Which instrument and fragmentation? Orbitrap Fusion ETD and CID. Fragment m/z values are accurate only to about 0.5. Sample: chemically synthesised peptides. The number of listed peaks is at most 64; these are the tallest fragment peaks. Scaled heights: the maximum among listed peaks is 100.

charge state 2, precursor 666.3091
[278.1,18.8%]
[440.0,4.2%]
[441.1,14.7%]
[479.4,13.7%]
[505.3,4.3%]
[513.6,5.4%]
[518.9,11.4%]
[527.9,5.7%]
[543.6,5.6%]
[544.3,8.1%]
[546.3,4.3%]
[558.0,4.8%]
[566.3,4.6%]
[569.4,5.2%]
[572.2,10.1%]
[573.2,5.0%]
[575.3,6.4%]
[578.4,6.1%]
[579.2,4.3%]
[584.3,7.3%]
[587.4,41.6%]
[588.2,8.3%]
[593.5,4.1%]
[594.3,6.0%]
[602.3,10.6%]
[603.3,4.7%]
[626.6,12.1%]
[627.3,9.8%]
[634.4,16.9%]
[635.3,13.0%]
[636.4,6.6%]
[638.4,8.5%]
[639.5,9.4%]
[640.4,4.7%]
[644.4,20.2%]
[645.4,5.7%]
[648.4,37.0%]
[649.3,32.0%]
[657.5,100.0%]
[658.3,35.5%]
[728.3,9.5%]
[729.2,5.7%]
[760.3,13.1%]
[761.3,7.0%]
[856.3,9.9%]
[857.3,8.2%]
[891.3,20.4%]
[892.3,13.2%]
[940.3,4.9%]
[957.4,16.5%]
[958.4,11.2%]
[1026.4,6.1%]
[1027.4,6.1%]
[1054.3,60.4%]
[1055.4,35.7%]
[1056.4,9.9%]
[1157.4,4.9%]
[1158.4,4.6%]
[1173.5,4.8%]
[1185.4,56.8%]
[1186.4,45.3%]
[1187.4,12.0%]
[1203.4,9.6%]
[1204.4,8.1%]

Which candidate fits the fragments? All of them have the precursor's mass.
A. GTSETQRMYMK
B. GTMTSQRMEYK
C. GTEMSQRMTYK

The answer is A, GTSETQRMYMK.

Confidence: 0.99
Fragment matches:
y2	278.1
y3	441.1
y7++	479.4
y8++	543.6
y4	572.2
y4 M+1	573.2
y9++	587.4
p-H2O++	657.5
y5	728.3
y5 M+1	729.2
b7	760.3
b7 M+1	761.3
y6	856.3
b8	891.3
b8 M+1	892.3
y7-NH3	940.3
y7	957.4
y7 M+1	958.4
a9	1026.4
b9	1054.3
b9 M+1	1055.4
a10	1157.4
y9	1173.5
b10	1185.4
b10 M+1	1186.4